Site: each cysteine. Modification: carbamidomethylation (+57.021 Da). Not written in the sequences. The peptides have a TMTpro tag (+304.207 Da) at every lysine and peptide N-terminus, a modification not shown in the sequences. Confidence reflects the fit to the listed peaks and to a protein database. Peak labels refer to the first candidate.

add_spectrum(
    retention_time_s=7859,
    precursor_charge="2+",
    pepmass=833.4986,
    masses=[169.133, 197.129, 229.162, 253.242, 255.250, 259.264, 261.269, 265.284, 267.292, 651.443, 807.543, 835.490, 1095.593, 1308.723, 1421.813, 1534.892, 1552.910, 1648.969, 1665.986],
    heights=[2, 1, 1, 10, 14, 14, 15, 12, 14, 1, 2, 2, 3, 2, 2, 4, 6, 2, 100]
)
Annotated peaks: y6 651.443, y7 807.543, b9 1308.723, b10 1421.813, b11 1534.892, prec 1665.986
Peptide: NEPVDRPPVLLI [90%]
Modifications: only the fixed ones | Molecular formula: C70[13C]7H129N17[15N]2O21 | Explained intensity: 53% | Bonds covered: 5 of 11 | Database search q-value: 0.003 | Peptide ends: one end was not made by the enzyme

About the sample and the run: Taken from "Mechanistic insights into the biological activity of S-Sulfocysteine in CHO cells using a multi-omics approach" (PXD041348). Biological source: Cricetulus griseus. Recorded for this sample: run type: fraction series; strain: CHO-K1 GS; material: cells; extract: tryptic peptides, high pH reversed-phase fraction; fraction: fraction 2. The proteins had been digested by trypsin. Data were collected on timsTOF Pro.